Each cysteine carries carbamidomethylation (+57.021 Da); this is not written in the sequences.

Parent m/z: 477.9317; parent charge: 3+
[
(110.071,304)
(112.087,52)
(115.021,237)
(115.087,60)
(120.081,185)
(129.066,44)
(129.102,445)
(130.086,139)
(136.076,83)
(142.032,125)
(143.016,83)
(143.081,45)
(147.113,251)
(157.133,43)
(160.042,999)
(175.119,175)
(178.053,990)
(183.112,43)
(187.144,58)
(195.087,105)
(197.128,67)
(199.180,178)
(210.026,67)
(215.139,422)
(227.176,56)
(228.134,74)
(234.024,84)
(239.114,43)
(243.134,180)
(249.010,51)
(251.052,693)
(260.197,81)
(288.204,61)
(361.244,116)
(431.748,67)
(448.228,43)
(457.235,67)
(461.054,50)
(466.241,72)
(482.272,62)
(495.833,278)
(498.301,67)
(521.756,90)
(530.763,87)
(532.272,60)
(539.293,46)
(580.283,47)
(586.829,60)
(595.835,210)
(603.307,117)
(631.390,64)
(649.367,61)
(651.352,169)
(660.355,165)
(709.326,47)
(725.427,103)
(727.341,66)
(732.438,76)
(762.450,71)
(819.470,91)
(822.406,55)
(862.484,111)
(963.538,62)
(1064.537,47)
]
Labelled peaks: y1 (175.119) | y6 (631.390) | y7 (732.438) | y8 (819.470) | y10++ (532.272) | y12++ (603.307) | b2 (227.176) | y9-NH3++ (466.241) | a2 (199.180) | R-NH3 immonium (112.087)
Leading candidate: ILAADESTGTIGKR (confidence 0.85)
Theoretical neutral mass: 1430.7729 Da
Bond coverage: 6 of 13
Neutral mass: 1430.773 Da
Residues whose order the peaks leave open: D5-E6, G9-K13

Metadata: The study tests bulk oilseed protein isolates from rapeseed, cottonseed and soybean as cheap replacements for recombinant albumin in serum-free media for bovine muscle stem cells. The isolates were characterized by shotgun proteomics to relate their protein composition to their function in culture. Conditions of this sample: organism: Glycine max; material: soybean protein isolate; extract: alkaline extraction, acid precipitation, soluble at pH 7.2, ultrafiltration 3 kDa. Protease used: trypsin. Fragmentation: HCD; instrument: Orbitrap Exploris 480.